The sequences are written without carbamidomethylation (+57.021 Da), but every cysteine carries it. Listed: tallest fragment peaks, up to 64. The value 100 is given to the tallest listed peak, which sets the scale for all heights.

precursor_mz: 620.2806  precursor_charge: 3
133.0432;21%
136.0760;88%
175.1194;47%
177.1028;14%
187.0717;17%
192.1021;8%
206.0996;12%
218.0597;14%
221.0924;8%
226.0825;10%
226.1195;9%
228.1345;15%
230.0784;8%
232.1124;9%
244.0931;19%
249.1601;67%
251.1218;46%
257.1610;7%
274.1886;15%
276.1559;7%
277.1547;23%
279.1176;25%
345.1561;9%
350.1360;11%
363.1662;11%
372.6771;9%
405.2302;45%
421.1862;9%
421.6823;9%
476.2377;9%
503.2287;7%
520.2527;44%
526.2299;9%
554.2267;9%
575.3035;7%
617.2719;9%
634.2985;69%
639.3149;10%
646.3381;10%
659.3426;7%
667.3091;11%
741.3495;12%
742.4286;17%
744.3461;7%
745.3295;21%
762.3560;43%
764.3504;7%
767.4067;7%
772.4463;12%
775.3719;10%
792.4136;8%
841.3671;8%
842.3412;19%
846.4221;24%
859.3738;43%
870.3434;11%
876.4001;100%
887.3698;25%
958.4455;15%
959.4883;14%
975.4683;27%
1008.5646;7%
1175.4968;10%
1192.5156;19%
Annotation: 175.1194 is y1 +R, 274.1886 is y2 +V, 405.2302 is y3 +M, 520.2527 is y4 +D, 634.2985 is y5 +N, 762.3560 is y6 +Q, 876.4001 is y7 +N, 975.4683 is y8 +V, 1192.5156 is y10 +GC, 277.1547 is b2 +IY, 667.3091 is b6, 257.1610 is y2-NH3, 503.2287 is y4-NH3, 617.2719 is y5-NH3, 744.3461 is y6-H2O, 745.3295 is y6-NH3, 372.6771 is y6-H2O++, 859.3738 is y7-NH3, 958.4455 is y8-NH3, 1175.4968 is y10-NH3, 249.1601 is a2, 639.3149 is a6, 187.0717 is int GE, 218.0597 is int GC, 221.0924 is int YG, 226.0825 is int GEG-H2O, 230.0784 is int ND, 244.0931 is int GEG, 350.1360 is int YGE, 133.0432 is Imm-C(cam), 136.0760 is Imm-Y
Plausible peptides:
1. IYGEGFGCVNQNDMVR (confidence 0.99)
Modifications: only the fixed ones
Molecular formula: C78H119N23O26S2
Theoretical neutral mass: 1857.8138 Da
Intensity explained: 67%
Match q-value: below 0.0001
Order not fixed by the main ion series: I1-Y2, G3-F6, G7-C8

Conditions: Enzymatic digestion was performed using trypsin. Fragmentation: HCD.